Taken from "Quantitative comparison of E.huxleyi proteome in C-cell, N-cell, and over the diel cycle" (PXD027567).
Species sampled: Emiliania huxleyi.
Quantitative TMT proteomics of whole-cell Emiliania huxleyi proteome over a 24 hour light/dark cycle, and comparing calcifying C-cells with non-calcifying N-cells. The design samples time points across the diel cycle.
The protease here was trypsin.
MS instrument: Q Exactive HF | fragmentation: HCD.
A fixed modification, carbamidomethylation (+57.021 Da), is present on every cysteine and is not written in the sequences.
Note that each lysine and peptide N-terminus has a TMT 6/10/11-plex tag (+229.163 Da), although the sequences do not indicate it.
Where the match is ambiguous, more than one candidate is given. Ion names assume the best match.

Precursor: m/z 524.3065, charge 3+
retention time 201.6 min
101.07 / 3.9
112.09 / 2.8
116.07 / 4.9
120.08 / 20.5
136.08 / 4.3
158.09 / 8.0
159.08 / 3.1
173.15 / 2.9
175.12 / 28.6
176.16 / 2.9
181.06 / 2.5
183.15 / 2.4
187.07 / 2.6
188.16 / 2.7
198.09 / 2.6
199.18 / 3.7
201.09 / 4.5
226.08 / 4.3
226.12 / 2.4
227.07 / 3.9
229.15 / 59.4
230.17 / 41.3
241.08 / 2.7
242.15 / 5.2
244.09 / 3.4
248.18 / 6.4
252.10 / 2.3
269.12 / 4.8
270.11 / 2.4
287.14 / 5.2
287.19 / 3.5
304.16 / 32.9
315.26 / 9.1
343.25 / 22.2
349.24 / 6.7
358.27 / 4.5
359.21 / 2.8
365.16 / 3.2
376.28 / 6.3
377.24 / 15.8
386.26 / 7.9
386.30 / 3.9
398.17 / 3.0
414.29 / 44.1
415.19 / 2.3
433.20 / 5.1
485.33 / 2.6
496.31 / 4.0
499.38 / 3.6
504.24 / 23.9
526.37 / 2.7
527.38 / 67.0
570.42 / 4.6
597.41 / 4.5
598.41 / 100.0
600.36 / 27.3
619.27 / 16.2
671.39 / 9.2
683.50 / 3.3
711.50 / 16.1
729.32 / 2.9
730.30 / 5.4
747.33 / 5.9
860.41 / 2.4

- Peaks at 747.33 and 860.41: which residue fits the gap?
  The peaks are 113.08 apart, matching leucine or isoleucine (L/I) with residue mass 113.08.

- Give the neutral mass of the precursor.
  The calculation (m/z − 1.00728) × 3 returns 1569.898 Da.

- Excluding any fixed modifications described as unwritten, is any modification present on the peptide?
  No reportable modification.

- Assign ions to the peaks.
  175.12 y1 +R; 304.16 y2 +E; 433.20 y3 +E; 504.24 y4 +A; 619.27 y5 +D; 747.33 y6 +Q; 860.41 y7 +I; 343.25 b1 +L; 414.29 b2 +A; 527.38 b3 +L; 598.41 b4 +A; 711.50 b5 +I; 158.09 y1-NH3; 287.14 y2-NH3; 415.19 y3-H2O; 729.32 y6-H2O; 730.30 y6-NH3; 365.16 y6-H2O 2+; 315.26 a1; 386.30 a2; 499.38 a3; 570.42 a4; 683.50 a5; 159.08 int. DA-CO; 187.07 int. DA; 201.09 int. AE; 242.15 int. IQ; 244.09 int. QD; 101.07 immonium Q; 112.09 immonium R-NH3; 230.17 intact tag

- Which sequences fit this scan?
  LALAIIQDAEER, probability 99%

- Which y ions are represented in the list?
  y1, y2, y3, y4, y5, y6 and y7.

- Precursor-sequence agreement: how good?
  The computed m/z is 524.3049; the error is therefore +3.0 ppm.

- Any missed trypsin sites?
  None present.

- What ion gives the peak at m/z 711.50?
  The ion b5 gives the peak at m/z 711.50; it corresponds to the first 5 residues (LALAI), charge 1+.